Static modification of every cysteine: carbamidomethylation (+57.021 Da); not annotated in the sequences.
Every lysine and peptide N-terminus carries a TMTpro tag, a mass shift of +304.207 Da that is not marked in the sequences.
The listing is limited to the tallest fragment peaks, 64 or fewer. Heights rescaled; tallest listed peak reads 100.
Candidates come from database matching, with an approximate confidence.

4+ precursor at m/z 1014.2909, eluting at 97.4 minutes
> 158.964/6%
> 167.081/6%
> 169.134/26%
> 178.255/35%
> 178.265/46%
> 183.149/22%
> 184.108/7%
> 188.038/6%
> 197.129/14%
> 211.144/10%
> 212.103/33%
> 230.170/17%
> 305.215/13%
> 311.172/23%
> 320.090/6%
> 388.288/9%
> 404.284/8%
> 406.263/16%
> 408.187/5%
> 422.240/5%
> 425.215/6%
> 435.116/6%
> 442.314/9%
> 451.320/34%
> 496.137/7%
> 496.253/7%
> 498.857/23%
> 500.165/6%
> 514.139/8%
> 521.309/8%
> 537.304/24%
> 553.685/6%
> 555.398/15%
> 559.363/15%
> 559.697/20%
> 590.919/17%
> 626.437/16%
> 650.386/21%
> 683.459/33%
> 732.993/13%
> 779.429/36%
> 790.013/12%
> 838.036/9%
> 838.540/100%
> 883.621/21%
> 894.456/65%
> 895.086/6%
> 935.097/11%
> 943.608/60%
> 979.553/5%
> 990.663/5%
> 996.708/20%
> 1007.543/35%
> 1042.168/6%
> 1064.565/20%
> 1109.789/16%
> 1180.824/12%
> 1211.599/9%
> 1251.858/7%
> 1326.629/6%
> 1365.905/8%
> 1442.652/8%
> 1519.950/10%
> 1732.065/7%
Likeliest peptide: TMLEDLGM(ox)DDEGDDDPVPLPNVNAAILKK
Match probability: 0.60
Not ruled out: TMLEDLGM(ox)DNEGDDDPVPLPNVNAAILKK at M+1 0.35
Different peptides fit this precursor.
Peak identities for the leading candidate:
* 451.32 = y1
* 883.62 = y2
* 442.31 = y2(2+)
* 996.71 = y3
* 498.86 = y3(2+)
* 1109.79 = y4
* 555.40 = y4(2+)
* 1180.82 = y5
* 590.92 = y5(2+)
* 1251.86 = y6
* 626.44 = y6(2+)
* 1365.91 = y7
* 683.46 = y7(2+)
* 732.99 = y8(2+)
* 790.01 = y9(2+)
* 838.54 = y10(2+)
* 559.36 = y10(3+)
* 895.09 = y11(2+)
* 943.61 = y12(2+)
* 406.26 = b1
* 537.30 = b2
* 650.39 = b3
* 779.43 = b4
* 894.46 = b5
* 1007.54 = b6
* 1064.57 = b7
* 1211.60 = b8
* 1326.63 = b9
* 935.10 = y12-NH3(2+)
* 169.13 = internal-PV-CO
* 183.15 = internal-PL-CO
* 184.11 = internal-PN-CO
* 197.13 = internal-PV
* 211.14 = internal-PL
* 212.10 = internal-PN
* 311.17 = internal-PNV
* 320.09 = internal-GM(ox)D
* 422.24 = internal-PLPN
* 425.22 = internal-PNVN
* 435.12 = internal-GM(ox)DD
* 496.25 = internal-PNVNA
* 521.31 = internal-PLPNV
* 305.22 = intact tag
* 559.70 = y10(3+) iso1

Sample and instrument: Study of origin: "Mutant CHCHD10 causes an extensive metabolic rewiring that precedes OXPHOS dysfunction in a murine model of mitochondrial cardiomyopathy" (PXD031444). The sample analysed here came from Mus musculus. Recorded for this sample: material: heart. Cleavage enzyme: trypsin. Fragmentation: HCD; instrument: Orbitrap Fusion Lumos.